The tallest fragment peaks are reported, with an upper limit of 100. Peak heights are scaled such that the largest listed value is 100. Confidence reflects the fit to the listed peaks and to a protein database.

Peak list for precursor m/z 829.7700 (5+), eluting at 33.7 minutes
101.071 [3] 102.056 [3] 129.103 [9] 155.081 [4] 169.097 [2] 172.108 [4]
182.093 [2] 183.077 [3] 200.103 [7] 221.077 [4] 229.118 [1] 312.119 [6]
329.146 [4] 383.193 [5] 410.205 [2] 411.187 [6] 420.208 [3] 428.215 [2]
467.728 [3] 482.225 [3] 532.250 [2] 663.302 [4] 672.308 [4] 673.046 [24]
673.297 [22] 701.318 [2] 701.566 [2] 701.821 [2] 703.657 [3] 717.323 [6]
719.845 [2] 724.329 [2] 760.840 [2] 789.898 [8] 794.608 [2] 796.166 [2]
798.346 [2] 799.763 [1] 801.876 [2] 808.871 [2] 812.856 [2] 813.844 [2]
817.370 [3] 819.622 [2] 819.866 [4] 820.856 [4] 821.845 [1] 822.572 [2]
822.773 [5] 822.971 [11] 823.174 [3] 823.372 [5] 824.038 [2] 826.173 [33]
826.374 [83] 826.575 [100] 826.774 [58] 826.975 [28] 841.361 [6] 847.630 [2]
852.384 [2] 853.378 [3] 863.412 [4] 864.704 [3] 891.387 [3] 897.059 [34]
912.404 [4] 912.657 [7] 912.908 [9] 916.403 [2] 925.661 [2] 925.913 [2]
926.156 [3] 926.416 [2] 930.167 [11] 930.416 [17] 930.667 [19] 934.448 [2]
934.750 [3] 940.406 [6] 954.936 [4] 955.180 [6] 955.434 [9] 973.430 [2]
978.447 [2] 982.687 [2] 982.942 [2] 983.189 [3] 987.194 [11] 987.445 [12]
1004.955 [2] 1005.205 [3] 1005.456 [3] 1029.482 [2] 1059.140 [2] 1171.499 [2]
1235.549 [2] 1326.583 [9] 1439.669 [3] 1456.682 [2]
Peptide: (pyro)-QAEVANQETKEDLPAENGETKTEESPASDEAGEKEAKSD
ID confidence: highly likely, 90%
Modifications: cyclisation to pyroglutamate on the N-terminus
Formula: C168H266N46O76
Monoisotopic mass: 4143.8364 Da
Cleavages seen: 16 of 38
Protein: Non-histone chromosomal protein HMG-14 (HMGN1, P05114)
Position in protein: 62-100
Species: Homo sapiens
Observed mass: 4143.814 Da
Order not fixed by the main ion series: Q1-A2, N6-Q7, E8-D12, P14-E19, T20-K21, T22-E24, P26-D29, G32-E35, A36-K37, S38-D39
Matched peaks: 221.08 is y2; 420.21 is y4; 863.41 is y8; 934.45 is y9; 467.73 is y9^2; 532.25 is y10^2; 717.32 is y14^2; 760.84 is y15^2; 940.41 is y18^2; 703.66 is y20^3; 183.08 is b2; 312.12 is b3; 411.19 is b4; 482.23 is b5; 724.33 is b7; 1326.58 is b12; 1439.67 is b13; 155.08 is a2; 383.19 is a4; 826.17 is p-H2O^5; 826.37 is p-NH3^5; 101.07 is imm. Q; 102.06 is imm. E; 826.58 is p-NH3^5 13C; 826.77 is p-NH3^5 13C2; 826.98 is p-NH3^5 13C3

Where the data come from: The origin of the sample is Homo sapiens. Fragmentation type: HCD.